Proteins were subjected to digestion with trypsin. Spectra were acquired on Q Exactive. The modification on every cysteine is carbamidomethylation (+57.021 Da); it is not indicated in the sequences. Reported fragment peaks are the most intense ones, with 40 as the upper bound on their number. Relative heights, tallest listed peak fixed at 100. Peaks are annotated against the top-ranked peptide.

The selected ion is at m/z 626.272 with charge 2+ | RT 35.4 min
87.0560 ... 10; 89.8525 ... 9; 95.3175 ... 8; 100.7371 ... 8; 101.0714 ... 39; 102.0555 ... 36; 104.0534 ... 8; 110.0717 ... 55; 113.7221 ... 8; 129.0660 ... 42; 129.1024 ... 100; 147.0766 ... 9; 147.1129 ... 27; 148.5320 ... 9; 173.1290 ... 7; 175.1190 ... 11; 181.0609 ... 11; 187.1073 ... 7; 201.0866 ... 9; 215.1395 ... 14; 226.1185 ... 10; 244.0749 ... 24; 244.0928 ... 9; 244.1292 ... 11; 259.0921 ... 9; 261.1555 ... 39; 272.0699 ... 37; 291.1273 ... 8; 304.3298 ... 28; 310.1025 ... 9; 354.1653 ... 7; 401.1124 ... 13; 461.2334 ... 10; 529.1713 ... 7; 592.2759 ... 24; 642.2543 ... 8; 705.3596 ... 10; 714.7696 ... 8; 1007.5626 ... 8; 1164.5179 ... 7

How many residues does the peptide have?
A total of 10 residues.

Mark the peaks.
y1+ +K	147.11
y2+ +N	261.16
y4+ +AE	461.23
y5+ +M	592.28
y6+ +L	705.36
y1-H2O+	129.10
y2-NH3+	244.13
b2-NH3+	272.07
b3-NH3+	401.11
b4-H2O+	529.17
b5-H2O+	642.25
a1+	101.07
imm N	87.06
imm E	102.06
imm M	104.05

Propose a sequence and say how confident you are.
1. QCEELMAENK (99%)

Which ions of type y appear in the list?
y1, y2, y4, y5 and y6.

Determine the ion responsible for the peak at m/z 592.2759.
At m/z 592.2759: y5+, corresponding to the last 5 residues (MAENK), charge 1+.

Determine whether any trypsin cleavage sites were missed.
No site was missed.